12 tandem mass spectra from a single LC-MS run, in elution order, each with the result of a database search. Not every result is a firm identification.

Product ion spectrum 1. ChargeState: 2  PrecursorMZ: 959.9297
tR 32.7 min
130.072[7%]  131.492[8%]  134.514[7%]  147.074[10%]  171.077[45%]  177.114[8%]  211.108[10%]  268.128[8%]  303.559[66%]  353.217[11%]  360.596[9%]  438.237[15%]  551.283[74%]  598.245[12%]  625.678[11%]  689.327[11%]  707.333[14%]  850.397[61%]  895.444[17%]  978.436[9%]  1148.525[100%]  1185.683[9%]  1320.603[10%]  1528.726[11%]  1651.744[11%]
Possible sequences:
1) GEM(ox)GPP(ox)GIP(ox)GQP(ox)GEP(ox)GYAK | less likely
2) GEMGP(ox)P(ox)GIP(ox)GQP(ox)GEP(ox)GYAK | less likely
Localization is not certain.
Peak annotations (first sequence): y4 (438.237) | y5 (551.283) | y8 (850.397) | y11 (1148.525) | y15 (1528.726) | y14-H2O++ (707.333) | internal P(ox)G (171.077) | internal PP(ox) (211.108) | internal GPP(ox) (268.128) | internal P(ox)GQP(ox)GE (598.245)

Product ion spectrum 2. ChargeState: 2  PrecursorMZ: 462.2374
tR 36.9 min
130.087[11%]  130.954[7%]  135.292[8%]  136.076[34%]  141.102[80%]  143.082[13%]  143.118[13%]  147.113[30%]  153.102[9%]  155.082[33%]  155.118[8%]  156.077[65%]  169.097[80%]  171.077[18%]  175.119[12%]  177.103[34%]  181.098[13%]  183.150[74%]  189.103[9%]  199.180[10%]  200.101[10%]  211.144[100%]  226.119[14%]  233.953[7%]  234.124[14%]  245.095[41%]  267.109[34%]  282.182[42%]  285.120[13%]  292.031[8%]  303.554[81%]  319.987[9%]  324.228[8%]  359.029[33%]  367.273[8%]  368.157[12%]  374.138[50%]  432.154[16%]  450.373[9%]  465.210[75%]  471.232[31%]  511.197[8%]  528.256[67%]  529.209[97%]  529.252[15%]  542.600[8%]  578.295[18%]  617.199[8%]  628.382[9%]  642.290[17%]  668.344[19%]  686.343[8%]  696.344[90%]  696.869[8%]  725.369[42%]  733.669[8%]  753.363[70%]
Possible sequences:
1) APLIPM(ox)EH | more likely than not
2) APLIP(ox)MEH | less likely
Localization is not certain.
Peak annotations (first sequence): y1 (156.077) | y2 (285.120) | y3 (432.154) | y4 (529.209) | y5 (642.290) | b2 (169.097) | b3 (282.182) | y2-H2O (267.109) | y3-CH4SO (368.157) | y4-CH4SO (465.210) | y4-H2O (511.197) | y5-CH4SO (578.295) | a2 (141.102) | internal PLI (324.228) | internal PM(ox)E (374.138)

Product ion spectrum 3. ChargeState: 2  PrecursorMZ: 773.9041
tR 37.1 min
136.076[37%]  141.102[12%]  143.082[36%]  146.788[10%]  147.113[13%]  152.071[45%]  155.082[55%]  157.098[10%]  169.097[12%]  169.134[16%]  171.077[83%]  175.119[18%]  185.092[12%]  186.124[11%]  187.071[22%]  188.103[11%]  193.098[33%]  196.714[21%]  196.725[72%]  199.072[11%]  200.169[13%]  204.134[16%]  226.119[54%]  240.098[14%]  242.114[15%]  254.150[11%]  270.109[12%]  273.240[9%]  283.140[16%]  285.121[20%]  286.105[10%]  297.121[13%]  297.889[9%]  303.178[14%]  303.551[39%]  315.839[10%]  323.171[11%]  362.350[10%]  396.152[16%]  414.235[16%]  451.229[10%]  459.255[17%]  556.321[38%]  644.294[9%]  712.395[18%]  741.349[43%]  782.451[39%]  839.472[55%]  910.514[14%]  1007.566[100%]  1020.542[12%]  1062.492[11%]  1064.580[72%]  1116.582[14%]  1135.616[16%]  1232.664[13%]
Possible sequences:
1) GEAGPAGPAGP(ox)IGPVGAR | more likely than not
Peak annotations: y1 (175.119) | y3 (303.178) | y6 (556.321) | y8 (782.451) | y9 (839.472) | y10 (910.514) | y11 (1007.566) | y12 (1064.580) | y13 (1135.616) | y14 (1232.664) | b2 (187.071) | b3-H2O (240.098) | b4-H2O (297.121) | internal AGP (226.119) | internal AGP(ox) (242.114) | internal GPV (254.150) | internal GPAG (283.140) | internal PAGP (323.171) | internal PAGPAG (451.229)

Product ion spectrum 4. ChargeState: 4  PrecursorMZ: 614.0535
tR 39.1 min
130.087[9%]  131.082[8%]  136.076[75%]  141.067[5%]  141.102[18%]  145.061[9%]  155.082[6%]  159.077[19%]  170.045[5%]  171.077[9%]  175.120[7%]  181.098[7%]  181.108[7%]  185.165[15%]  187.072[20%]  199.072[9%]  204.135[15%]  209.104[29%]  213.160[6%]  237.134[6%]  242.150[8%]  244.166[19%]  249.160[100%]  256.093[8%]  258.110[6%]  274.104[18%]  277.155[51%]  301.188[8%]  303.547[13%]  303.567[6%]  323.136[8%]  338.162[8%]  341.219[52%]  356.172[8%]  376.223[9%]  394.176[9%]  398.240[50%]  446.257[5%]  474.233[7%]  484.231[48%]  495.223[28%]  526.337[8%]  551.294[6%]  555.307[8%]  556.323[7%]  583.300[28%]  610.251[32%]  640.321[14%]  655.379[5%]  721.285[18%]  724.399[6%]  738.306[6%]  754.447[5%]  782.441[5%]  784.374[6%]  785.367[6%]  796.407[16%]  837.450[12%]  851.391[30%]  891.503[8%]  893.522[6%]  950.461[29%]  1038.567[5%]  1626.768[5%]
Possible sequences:
1) HAFAGVGSGESASGEAFHVEK(cam)PPK | about even
2) HAFAGVGSGESASGEAFHVEKPPK(cam) | less likely
Localization is not certain.
Peak annotations (first sequence): y2 (244.166) | y3 (341.219) | y4 (526.337) | y5 (655.379) | y6 (754.447) | y7 (891.503) | y7++ (446.257) | y8 (1038.567) | y9++ (555.307) | b2 (209.104) | b3 (356.172) | b5 (484.231) | b6 (583.300) | b7 (640.321) | b9 (784.374) | y1-NH3 (130.087) | b3-H2O (338.162) | a2 (181.108) | internal SGE-H2O (256.093) | internal GEA (258.110) | internal SGE (274.104) | internal HVEK(cam) (551.294)

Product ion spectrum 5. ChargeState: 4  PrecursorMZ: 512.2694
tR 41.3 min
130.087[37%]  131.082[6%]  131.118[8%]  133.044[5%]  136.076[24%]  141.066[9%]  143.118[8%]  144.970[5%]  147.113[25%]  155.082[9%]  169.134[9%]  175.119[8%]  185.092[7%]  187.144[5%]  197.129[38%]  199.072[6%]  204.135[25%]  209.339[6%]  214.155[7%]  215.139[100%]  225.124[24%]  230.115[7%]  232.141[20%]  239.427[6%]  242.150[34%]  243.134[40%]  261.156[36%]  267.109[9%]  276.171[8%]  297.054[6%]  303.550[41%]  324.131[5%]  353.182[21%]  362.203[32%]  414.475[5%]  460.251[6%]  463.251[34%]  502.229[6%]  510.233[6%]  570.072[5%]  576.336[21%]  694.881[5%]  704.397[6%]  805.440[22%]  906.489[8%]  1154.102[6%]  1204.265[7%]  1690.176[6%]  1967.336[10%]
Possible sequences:
1) IEIQFKN(deam)EHTTQITTGGK | more likely than not
2) IEIQ(deam)FKNEHTTQITTGGK | less likely
Peak annotations (first sequence): y1 (147.113) | y2 (204.135) | y3 (261.156) | y3++ (131.082) | y4 (362.203) | y5 (463.251) | y6 (576.336) | y7 (704.397) | y8 (805.440) | y9 (906.489) | b2 (243.134) | y1-NH3 (130.087) | b2-H2O (225.124) | a2 (215.139) | internal IQ-CO (214.155) | internal TQ (230.115) | internal IQ (242.150) | internal EH (267.109) | internal FK (276.171) | internal KN(deam)EH (510.233)

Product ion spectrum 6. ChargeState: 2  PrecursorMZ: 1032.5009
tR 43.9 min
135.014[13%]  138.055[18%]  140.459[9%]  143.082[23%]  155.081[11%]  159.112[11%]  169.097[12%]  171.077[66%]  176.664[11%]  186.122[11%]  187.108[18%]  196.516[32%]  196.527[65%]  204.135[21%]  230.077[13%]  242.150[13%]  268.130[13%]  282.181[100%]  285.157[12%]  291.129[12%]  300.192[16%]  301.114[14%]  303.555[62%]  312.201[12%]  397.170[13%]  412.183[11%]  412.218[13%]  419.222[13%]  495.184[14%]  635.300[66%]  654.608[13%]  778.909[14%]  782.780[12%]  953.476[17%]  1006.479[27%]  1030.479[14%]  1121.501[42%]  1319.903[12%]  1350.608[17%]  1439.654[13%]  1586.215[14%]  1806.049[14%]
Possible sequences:
1) VSIIDNAGTAN(deam)GSNISENTGK at M+1 | highly likely
Monoisotopic mass: 2061.9815 Da; Residues whose order the peaks leave open: V1-S2, I4-A7, G8-A10, G12-I15, S16-E17, N18-T19, G20-K21
Peak annotations: y2 (204.135) | y4 (419.222) | y6 (635.300) | y10 (1006.479) | y11 (1121.501) | y14 (1350.608) | b2 (187.108) | b3 (300.192) | y2-H2O (186.122) | b2-H2O (169.097) | b3-H2O (282.181) | a2 (159.112) | internal DNA (301.114)

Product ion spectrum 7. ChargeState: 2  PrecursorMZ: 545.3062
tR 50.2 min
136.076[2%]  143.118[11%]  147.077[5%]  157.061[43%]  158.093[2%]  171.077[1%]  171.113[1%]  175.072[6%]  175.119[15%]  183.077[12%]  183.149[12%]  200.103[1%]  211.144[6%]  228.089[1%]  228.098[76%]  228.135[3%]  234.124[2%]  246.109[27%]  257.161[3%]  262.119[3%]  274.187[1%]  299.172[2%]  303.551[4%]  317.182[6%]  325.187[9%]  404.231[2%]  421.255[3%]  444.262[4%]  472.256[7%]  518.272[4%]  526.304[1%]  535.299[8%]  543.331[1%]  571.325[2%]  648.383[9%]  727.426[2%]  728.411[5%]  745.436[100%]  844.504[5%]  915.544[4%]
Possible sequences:
1) SSAVPLNFVR | almost certain
Monoisotopic mass: 1088.5978 Da; Residues whose order the peaks leave open: none
Peak annotations: y1 (175.119) | y2 (274.187) | y3 (421.255) | y4 (535.299) | y5 (648.383) | y6 (745.436) | y7 (844.504) | y8 (915.544) | b2 (175.072) | b3 (246.109) | y1-NH3 (158.093) | y2-NH3 (257.161) | y3-NH3 (404.231) | y4-NH3 (518.272) | y6-NH3 (728.411) | b2-H2O (157.061) | b3-H2O (228.098) | a2 (147.077) | internal AV-CO (143.118) | internal AV (171.113) | internal PL-CO (183.149) | internal PL (211.144) | internal LN (228.135) | internal NF-CO (234.124) | internal NF (262.119) | internal PLN (325.187) | internal PLNF (472.256) | internal PLNFV (571.325)

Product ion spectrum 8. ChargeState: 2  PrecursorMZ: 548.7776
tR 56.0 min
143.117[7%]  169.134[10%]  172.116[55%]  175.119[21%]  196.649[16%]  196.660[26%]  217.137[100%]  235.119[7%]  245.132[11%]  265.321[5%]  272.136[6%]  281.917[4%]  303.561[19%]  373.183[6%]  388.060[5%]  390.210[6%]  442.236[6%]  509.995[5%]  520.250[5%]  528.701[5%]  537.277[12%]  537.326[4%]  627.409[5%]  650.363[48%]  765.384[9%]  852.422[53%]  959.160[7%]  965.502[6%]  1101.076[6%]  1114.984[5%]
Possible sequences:
1) MLSDLFTNR | almost certain
Monoisotopic mass: 1095.5383 Da; Residues whose order the peaks leave open: T7-N8
Peak annotations: y1 (175.119) | y3 (390.210) | y4 (537.277) | y5 (650.363) | y6 (765.384) | y7 (852.422) | y8 (965.502) | b2 (245.132) | y2-NH3 (272.136) | y3-NH3 (373.183) | y4-NH3 (520.250) | a2 (217.137)

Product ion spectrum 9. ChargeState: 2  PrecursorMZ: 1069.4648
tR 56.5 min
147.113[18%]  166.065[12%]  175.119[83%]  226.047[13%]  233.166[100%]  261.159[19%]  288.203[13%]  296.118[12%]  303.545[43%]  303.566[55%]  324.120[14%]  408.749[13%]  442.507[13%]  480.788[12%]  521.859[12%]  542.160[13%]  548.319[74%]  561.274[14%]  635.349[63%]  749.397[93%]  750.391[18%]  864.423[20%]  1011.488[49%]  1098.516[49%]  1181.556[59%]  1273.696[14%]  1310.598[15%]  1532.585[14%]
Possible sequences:
1) FLGSNDEEM(ox)SFDNSPYIR at M+1 | highly likely
Monoisotopic mass: 2135.9106 Da; Residues whose order the peaks leave open: F1-L2, G3-M9, P15-Y16
Peak annotations: y1 (175.119) | y2 (288.203) | y4 (548.319) | y5 (635.349) | y6 (749.397) | y7 (864.423) | y8 (1011.488) | y9 (1098.516) | b2 (261.159) | y10-CH4SO (1181.556) | y11-CH4SO (1310.598) | a2 (233.166)

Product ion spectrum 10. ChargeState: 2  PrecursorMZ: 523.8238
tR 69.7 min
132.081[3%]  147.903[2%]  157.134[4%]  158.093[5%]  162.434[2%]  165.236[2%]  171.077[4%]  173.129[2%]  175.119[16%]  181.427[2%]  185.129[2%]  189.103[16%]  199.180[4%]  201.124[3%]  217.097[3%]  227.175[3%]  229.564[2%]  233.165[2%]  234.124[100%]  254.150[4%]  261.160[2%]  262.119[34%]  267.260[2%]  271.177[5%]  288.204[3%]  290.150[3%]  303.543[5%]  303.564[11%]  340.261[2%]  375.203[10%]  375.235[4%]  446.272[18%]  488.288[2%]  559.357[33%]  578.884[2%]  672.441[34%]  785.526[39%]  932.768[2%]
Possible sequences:
1) (cam)-GFLLLASLR | more likely than not
Peak annotations: y1 (175.119) | y2 (288.204) | y3 (375.235) | y4 (446.272) | y5 (559.357) | y6 (672.441) | y7 (785.526) | b2 (262.119) | b3 (375.203) | b4 (488.288) | y1-NH3 (158.093) | y2-NH3 (271.177) | a2 (234.124) | internal LA-CO (157.134) | internal SL-CO (173.129) | internal LA (185.129) | internal LL-CO (199.180) | internal SL (201.124) | internal LL (227.175) | internal FL-CO (233.165) | internal FL (261.160) | internal LLL (340.261)

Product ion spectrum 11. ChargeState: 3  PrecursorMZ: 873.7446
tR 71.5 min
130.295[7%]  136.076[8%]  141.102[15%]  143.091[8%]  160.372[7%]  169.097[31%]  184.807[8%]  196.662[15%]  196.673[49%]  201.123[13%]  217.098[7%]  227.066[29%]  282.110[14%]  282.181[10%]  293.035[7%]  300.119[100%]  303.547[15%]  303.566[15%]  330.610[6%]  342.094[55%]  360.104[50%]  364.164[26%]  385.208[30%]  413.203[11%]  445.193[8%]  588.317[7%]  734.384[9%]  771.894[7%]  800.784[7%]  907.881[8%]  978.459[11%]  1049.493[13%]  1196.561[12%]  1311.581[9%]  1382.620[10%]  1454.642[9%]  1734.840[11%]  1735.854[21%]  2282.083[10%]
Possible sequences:
1) EDDLPSDLPALAADFAEDKEIC(cam)K(cam) | less likely
2) EDDLPSDLPALAADFAEDKE(cam)IC(cam)K | less likely
3) EDDLPSDLPALAADFAEDK(cam)EIC(cam)K | less likely
Localization is not certain.
Peak annotations (first sequence): y2 (364.164) | y5 (734.384) | y7 (978.459) | y8 (1049.493) | y9 (1196.561) | y10 (1311.581) | y11 (1382.620) | y15 (1734.840) | b3 (360.104) | b2-H2O (227.066) | b3-H2O (342.094) | internal PSD-H2O (282.110) | internal LPA (282.181) | internal PSD (300.119) | internal DLPS (413.203) | y15 isotope (1735.854)

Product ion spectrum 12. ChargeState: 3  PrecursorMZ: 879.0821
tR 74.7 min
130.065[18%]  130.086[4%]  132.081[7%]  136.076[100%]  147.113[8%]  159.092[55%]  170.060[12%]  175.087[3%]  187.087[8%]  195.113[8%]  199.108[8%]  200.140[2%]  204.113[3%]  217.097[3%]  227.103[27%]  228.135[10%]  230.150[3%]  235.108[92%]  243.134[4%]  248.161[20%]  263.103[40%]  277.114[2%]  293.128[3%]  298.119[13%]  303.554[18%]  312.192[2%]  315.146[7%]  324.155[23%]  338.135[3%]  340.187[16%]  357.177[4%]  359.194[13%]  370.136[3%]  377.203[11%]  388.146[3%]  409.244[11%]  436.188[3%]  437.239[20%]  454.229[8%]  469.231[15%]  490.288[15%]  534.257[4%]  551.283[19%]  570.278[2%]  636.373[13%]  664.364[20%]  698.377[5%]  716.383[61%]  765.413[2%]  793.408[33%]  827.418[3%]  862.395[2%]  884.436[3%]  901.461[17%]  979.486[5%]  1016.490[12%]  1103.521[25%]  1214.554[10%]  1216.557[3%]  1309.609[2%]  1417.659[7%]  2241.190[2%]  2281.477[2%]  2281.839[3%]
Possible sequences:
1) DFYPPEINIEWQSN(deam)GQPELETK | almost certain
Monoisotopic mass: 2634.2126 Da; Residues whose order the peaks leave open: D1-F2, Y3-I7, N8-E10, W11-Q12, G15-Q16, P17-E18
Peak annotations: y1 (147.113) | y2 (248.161) | y3 (377.203) | y4 (490.288) | y6 (716.383) | y8 (901.461) | y9 (1016.490) | y10 (1103.521) | y12 (1417.659) | b2 (263.103) | b7 (862.395) | y1-NH3 (130.086) | y2-H2O (230.150) | y3-H2O (359.194) | y6-H2O (698.377) | y7-NH3 (827.418) | y8-NH3 (884.436) | y11-NH3 (1214.554) | a2 (235.108) | internal PP (195.113) | internal PE-CO (199.108) | internal IN-CO (200.140) | internal PE (227.103) | internal IN (228.135) | internal EI (243.134) | internal WQ (315.146) | internal PPE (324.155) | internal PEI (340.187) | internal EIN (357.177) | internal QSN(deam)G (388.146) | internal PPEI (437.239) | internal PEIN (454.229) | internal PELE (469.231) | internal PPEIN (551.283) | internal PELET (570.278) | internal PPEINI (664.364) | imm Y (136.076) | imm W (159.092)

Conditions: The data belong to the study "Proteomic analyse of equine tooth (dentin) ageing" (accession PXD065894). The material is from Equus caballus. Label-free proteomics of equine cheek tooth dentin to find protein changes with ageing and with dental disease (apical infection). Teeth came from three groups of five horses: mature adult, old (healthy, age-matched control for disease) and diseased; this dataset is the dentin part of a four-tissue study. Recorded for this sample: material: dentin. The enzyme used for digestion was trypsin. What were the spectra measured on? Q Exactive HF.